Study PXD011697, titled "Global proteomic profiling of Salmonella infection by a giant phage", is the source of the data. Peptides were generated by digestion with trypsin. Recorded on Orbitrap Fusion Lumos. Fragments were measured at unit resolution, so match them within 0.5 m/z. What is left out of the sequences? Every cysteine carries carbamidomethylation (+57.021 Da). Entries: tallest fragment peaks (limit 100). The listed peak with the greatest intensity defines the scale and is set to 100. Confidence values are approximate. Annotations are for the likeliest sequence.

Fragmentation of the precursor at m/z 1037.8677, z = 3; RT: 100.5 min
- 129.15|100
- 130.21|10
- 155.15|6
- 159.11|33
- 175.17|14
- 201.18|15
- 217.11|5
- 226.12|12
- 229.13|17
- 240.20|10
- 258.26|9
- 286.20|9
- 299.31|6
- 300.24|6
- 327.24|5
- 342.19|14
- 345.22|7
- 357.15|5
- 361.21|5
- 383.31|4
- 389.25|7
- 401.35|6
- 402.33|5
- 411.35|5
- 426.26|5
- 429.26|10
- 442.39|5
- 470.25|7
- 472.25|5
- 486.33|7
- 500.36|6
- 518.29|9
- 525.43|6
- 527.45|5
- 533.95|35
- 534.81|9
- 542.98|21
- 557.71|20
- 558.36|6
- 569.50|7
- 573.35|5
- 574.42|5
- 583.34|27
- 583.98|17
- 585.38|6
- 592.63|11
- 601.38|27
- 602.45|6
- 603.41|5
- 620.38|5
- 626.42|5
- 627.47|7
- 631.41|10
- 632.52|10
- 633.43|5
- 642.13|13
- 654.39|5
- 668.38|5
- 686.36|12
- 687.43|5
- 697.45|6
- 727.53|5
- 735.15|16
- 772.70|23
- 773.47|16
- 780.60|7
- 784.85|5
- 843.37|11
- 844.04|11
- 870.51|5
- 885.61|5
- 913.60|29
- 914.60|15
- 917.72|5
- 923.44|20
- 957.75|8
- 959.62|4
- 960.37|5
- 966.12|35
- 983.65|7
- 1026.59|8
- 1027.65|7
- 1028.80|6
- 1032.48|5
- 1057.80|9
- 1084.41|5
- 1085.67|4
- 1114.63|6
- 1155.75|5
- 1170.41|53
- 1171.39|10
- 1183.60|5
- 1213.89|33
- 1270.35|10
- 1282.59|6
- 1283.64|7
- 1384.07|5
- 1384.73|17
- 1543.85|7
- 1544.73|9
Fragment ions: 175.17 is y1; 217.11 is b2; 286.20 is y2-H2O; 327.24 is b3-H2O; 345.22 is b3; 442.39 is b4; 573.35 is b5; 583.34 is y5-H2O; 601.38 is y5; 602.45 is y5 iso1; 668.38 is b6-H2O; 686.36 is b6; 687.43 is b6 iso1; 843.37 is y14++; 870.51 is b8; 923.44 is y24+++; 957.75 is y16++; 966.12 is y25+++; 1057.80 is y18++; 1114.63 is y9; 1170.41 is y20++; 1213.89 is y21++; 1270.35 is y22++
Putative peptide: SEKPMLSPQAELDLLETDERLDALLER
How sure: 0.99
Formula: C133H223N35O48S; Monoisotopic mass: 3110.5805 Da; Intensity explained: 29%; Backbone bonds with an ion: 13 of 26; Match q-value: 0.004; Measured neutral mass: 3110.581 Da